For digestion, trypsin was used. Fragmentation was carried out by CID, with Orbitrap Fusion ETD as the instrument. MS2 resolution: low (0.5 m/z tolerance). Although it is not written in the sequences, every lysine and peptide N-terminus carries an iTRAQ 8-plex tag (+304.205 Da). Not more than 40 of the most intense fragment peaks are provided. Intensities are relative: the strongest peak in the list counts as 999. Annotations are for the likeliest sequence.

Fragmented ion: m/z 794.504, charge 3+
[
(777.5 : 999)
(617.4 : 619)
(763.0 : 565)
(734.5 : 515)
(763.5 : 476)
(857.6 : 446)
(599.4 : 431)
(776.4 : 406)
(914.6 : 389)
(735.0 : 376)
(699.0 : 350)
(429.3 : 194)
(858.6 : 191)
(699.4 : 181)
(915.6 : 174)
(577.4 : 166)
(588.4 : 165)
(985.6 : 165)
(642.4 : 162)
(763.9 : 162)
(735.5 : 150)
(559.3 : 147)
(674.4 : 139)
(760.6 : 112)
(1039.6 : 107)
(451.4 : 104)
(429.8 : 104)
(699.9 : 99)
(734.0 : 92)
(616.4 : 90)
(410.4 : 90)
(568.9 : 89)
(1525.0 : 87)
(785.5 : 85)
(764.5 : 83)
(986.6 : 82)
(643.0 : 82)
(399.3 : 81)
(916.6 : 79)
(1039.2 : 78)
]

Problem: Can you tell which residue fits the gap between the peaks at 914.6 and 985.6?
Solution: Observed 71.0, residue mass 71.0, matched to alanine (A).

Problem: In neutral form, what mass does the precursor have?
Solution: M = (m/z − 1.00728) × 3 = 2380.490 Da.

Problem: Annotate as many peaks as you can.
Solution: {"451.4": "y1 +K", "760.6": "y4 +PLV", "857.6": "y5 +P", "429.3": "y5^2", "914.6": "y6 +G", "985.6": "y7 +A", "568.9": "b5^2", "642.4": "b6^2 +F", "699.0": "b7^2 +L", "734.5": "b8^2 +A", "1525.0": "b9 +G", "763.0": "b9^2", "858.6": "y5 iso1", "915.6": "y6 iso1", "986.6": "y7 iso1"}

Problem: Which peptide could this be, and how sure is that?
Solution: {"KQGTIFLAGPPLVK": "99%"}

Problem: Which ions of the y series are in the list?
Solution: y1, y4, y5, y6 and y7.